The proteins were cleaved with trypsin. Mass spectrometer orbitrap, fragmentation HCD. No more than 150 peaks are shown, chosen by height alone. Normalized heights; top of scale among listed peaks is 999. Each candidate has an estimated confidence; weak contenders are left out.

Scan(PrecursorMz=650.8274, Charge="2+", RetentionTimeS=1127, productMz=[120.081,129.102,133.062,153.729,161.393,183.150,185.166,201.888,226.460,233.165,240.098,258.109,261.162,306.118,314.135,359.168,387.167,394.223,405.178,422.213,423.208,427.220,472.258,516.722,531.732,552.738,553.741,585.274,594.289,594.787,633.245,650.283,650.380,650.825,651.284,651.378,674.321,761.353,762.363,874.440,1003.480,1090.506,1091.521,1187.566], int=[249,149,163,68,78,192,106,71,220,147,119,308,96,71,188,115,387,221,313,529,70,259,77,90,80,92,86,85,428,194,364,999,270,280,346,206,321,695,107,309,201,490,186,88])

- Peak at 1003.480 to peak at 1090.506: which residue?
  The distance between the peaks is 87.026, which fits the residue mass of serine (S), 87.032.

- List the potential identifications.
  LPSELSGGEQQR
Match confidence: 99%

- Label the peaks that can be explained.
  y6 = 674.321, y7 = 761.353, y8 = 874.440, y9 = 1003.480, y10 = 1090.506, y11 = 1187.566, y11^2 = 594.289, b4 = 427.220, y11-18^2 = 585.274, a2 = 183.150, p^2 = 650.825, internal-EQ-18 = 240.098, internal-EQ = 258.109, internal-PSE = 314.135, y11^2 isotope = 594.787, y7 isotope = 762.363

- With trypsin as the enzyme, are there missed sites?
  The peptide contains none.